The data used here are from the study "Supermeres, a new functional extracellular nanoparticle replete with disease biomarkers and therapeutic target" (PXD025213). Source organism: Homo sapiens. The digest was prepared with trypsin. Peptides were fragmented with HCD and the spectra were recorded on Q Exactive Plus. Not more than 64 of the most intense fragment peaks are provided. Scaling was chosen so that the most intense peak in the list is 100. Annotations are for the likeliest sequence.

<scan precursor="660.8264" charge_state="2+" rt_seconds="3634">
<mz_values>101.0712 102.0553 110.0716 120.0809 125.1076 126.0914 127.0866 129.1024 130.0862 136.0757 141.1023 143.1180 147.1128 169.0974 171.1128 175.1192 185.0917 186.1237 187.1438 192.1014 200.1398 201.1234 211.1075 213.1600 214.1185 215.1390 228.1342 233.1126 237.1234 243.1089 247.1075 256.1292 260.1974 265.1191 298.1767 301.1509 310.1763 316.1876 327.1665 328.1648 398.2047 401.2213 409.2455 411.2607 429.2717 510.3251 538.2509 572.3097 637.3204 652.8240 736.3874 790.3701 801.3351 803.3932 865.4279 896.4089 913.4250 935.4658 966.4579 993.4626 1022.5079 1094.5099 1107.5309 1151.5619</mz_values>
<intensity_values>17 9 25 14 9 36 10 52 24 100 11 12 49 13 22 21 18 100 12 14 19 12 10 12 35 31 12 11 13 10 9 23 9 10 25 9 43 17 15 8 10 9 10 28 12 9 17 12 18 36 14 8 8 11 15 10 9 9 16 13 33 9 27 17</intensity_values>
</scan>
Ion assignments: y1 +K (147.1128), y4 +DFE (538.2509), y5 +V (637.3204), y6 +V (736.3874), y7 +E (865.4279), y9 +NQ (1107.5309), b2 +NV (214.1185), b3 +N (328.1648), y1-H2O (129.1024), y1-NH3 (130.0862), a2 (186.1237), imm Q (101.0712), imm E (102.0553), imm F (120.0809)
Peptide call: NVNQEVVDFEK
Confidence: 99%
Chemical formula: C57H89N15O21
Calculated monoisotopic mass: 1319.6357 Da
Precursor error: +1.9 ppm
Explained intensity: 32%
Source protein: Protein HTATIP2 (HTATIP2, Q9BUP3)
Residues: 64-74
Protein's organism: Homo sapiens
Order not fixed by the main ion series: N1-V2, D8-E10